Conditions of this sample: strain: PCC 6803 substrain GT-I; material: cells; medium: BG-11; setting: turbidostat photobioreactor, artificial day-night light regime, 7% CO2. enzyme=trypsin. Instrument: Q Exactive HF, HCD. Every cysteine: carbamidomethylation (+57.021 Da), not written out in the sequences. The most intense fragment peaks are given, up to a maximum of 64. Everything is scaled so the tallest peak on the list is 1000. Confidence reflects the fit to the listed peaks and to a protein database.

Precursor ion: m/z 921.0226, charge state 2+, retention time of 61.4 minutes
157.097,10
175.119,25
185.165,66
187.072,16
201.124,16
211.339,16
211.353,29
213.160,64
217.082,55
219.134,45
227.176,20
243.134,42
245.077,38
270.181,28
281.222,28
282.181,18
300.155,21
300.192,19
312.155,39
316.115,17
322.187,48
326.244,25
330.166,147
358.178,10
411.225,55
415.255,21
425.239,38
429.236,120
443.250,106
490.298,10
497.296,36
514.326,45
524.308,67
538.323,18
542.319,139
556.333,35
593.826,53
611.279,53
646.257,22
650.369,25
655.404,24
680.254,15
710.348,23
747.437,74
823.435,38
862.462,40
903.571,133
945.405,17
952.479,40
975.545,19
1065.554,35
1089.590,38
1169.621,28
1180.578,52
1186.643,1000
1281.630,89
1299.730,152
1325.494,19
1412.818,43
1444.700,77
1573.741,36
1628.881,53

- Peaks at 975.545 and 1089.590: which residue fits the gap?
  The spacing comes out at 114.045. That corresponds to asparagine (N), residue mass 114.043.

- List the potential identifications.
  VISELLPNLDSGLTTLR, 0.99

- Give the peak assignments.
  175.119 y1+ | 185.165 a2+ | 201.124 IS internal | 213.160 b2+ | 217.082 SE internal | 227.176 LL internal | 243.134 EL internal | 282.181 b3-H2O+ | 300.192 b3+ | 312.155 ISE-H2O internal | 330.166 ISE internal | 411.225 b4-H2O+ | 429.236 b4+ | 443.250 ISEL internal | 490.298 y4+ | 514.326 a5+ | 524.308 b5-H2O+ | 542.319 b5+ | 593.826 y11++ | 650.369 y12++ | 655.404 b6+ | 747.437 y7+ | 862.462 y8+ | 975.545 y9+ | 1089.590 y10+ | 1169.621 y11-NH3+ | 1186.643 y11+ | 1299.730 y12+ | 1412.818 y13+ | 1628.881 y15+
Likely co-fragmented peptide: GVLEYTDLELVSSDFR, 2+, precursor 921.96. Ions: 157.097 b2+ | 270.181 b3+ | 322.187 y2+ | 611.279 y5+ | 710.348 y6+ | 823.435 y7+ | 952.479 y8+ | 1065.554 y9+ | 1180.578 y10+ | 1281.630 y11+ | 1444.700 y12+ | 1573.741 y13+